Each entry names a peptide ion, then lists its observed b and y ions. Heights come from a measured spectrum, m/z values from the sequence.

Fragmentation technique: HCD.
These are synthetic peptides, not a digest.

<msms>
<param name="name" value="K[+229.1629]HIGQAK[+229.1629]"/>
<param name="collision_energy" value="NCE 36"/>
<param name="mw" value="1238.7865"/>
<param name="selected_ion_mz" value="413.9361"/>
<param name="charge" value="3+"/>
<peak_mz>248.166 632.393 495.324 376.276 447.313 745.477 304.708 575.371 333.218 397.248</peak_mz>
<ab>100 66 58 34 32 11 10 10 3 2</ab>
<ann>"b2++" "y4+" "b2+" "y1+" "y2+" "y5+" "b3++" "y3+" "b4++" "b5++"</ann>
</msms>

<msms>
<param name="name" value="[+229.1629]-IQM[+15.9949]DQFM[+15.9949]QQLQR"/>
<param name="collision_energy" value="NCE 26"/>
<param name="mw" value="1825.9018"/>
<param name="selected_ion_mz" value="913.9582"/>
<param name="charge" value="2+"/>
<peak_mz>733.375 343.254 1094.541 175.119 471.313 861.434 1484.662 1008.502 1155.538 303.178 416.262 618.348 1209.568 544.320 672.379 742.835 966.483 819.414 1524.739 1283.596 1652.797</peak_mz>
<ab>100 90 81 49 34 23 23 17 16 14 14 14 14 13 12 12 12 11 10 9 9</ab>
<ann>"b4+" "b1+" "y8+" "y1+" "b2+" "b5+" "y11+" "b6+" "b7+" "y2+" "y3+" "b3+" "y9+" "y4+" "y5+" "y11++" "y7+" "y6+" "b10+" "b8+" "b11+"</ann>
</msms>

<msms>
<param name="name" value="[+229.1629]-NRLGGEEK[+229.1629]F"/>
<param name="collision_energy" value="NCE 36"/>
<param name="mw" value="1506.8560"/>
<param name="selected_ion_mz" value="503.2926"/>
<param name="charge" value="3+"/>
<peak_mz>523.344 652.387 895.472 493.267 428.746 985.526 166.086 250.661 1008.556 838.451 344.213 781.429 856.484 582.832 364.224 500.314</peak_mz>
<ab>100 93 60 54 39 39 32 30 29 28 22 18 17 12 9 8</ab>
<ann>"y2+" "y3+" "y6+" "b7++" "b6++" "b7+" "y1+" "b2++" "y7+" "y5+" "b1+" "y4+" "b6+" "y8++" "b5++" "b2+"</ann>
</msms>